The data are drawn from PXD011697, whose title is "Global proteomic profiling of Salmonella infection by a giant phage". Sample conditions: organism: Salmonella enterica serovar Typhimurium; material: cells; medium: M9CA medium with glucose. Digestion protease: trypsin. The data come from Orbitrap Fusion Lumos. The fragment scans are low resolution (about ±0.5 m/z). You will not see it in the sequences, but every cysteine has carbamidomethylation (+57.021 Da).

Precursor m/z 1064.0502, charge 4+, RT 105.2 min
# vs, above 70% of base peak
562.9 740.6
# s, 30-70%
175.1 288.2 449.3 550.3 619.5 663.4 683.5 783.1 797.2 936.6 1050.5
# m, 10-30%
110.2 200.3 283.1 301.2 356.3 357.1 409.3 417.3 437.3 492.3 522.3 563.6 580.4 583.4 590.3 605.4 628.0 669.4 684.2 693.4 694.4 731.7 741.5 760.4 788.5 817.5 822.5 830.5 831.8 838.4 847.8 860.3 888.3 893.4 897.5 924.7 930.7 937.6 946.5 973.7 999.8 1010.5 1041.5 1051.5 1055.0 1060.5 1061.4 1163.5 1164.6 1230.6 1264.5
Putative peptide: IADHLLPHLNLQNITSM[Oxidation]AEQHQGVIQATINNELYEIR, likely; IADHLLPHLNLQNITTM[Oxidation]ADQHQGVIQATINNELYEIR, unlikely
Marked peaks (best match):
562.9 → b10^2+
740.6 → b13^2+
797.2 → b14^2+
1050.5 → y8
619.5 → b11^2+
663.4 → b6
550.3 → b5
288.2 → y2
936.6 → y7
175.1 → y1
449.3 → b8^2+
683.5 → b12^2+
417.3 → y3
437.3 → b4
1051.5 → y8 13C
693.4 → y5
580.4 → y4
1163.5 → y9 or y20^2+
897.5 → b8
110.2 → imm. H
822.5 → y6
522.3 → a5
937.6 → y7 13C
760.4 → b7
847.8 → b15^2+
694.4 → y5 13C